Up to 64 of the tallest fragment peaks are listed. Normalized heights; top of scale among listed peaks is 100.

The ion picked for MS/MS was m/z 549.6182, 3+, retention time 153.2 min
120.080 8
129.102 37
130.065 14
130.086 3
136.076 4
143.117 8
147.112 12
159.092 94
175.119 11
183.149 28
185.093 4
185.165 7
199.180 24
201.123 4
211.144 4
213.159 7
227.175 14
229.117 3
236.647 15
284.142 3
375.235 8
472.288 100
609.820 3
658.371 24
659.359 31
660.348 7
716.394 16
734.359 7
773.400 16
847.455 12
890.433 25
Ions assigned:
175.119	y1
375.235	y3
472.288	y4
236.647	y4++
658.371	y5
773.400	y6
227.175	b2
199.180	a2
183.149	int. PL-CO
201.123	int. LS
211.144	int. PL
159.092	imm(W)
Best match: ILTEGSTTADWPLSR, 90%
Theoretical neutral mass: 1645.8312 Da
Explained intensity: 62%
Protein match: ornithine decarboxylase (speC, Q88PI6)
Position in protein: 143-157
Species: Pseudomonas putida
Order not shown by the fragments: T3-A9, L13-S14

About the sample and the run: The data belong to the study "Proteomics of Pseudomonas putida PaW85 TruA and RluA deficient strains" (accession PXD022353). The sample is from Pseudomonas putida KT2440. Conditions of this sample: strain: PaW85 (KT2440 isogenic); material: whole cells; genotype: rluA deletion; medium: M9 glucose + casamino acids; time: mid-log phase. The protein sample was treated with trypsin for digestion. For these measurements the instrument was LTQ Orbitrap XL.